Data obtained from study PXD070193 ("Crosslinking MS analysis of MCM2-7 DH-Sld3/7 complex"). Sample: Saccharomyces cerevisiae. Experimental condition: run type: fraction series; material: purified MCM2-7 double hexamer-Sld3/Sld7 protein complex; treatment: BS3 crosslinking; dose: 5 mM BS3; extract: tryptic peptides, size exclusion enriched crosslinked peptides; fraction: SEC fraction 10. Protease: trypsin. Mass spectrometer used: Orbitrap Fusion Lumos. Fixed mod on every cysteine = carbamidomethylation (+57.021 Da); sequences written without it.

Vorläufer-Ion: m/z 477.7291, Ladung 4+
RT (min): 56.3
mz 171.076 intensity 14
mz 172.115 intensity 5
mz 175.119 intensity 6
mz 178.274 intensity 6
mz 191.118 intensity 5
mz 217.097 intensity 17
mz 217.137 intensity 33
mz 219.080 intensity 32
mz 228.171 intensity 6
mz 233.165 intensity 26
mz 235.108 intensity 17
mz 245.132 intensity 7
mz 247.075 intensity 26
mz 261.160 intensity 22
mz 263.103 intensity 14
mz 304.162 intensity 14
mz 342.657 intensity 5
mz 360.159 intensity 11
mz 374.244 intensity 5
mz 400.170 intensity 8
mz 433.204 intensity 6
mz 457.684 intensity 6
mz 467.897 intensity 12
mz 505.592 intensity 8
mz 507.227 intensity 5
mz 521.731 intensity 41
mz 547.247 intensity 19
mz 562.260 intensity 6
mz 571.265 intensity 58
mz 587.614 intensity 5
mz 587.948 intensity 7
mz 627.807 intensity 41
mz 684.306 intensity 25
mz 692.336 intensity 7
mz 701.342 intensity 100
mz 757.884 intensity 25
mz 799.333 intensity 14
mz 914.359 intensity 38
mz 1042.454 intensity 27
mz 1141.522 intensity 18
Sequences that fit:
* FDMIFIVKDDHNEER [0.99]
Molecular formula: C84H126N22O27S | Calculated mass: 1906.8883 Da | Intensity explained: 94% | Bonds covered: 14 of 14 | Protein match: Minichromosome maintenance protein 5 (MCM5, P29496) | Observed mass: 1906.887 Da
Fragment ions: 175.119 (y1), 217.137 (int. MI-CO), 219.080 (int. DM-CO), 228.171 (int. VK), 233.165 (int. IF-CO), 235.108 (a2), 245.132 (int. MI), 247.075 (int. DM), 261.160 (int. IF), 263.103 (b2), 304.162 (y2), 342.657 (y5++), 360.159 (int. DMI), 374.244 (int. IFI), 400.170 (y6++), 433.204 (y3), 457.684 (y7++), 467.897 (y11+++), 505.592 (y12+++), 507.227 (b4), 521.731 (y8++), 547.247 (y4), 562.260 (y9-H2O++), 571.265 (y9++), 587.614 (y14+++), 587.948 (y14+++ isotope), 627.807 (y10++), 684.306 (y5), 692.336 (y11-H2O++), 701.342 (y11++), 757.884 (y12++), 799.333 (y6), 914.359 (y7), 1042.454 (y8), 1141.522 (y9)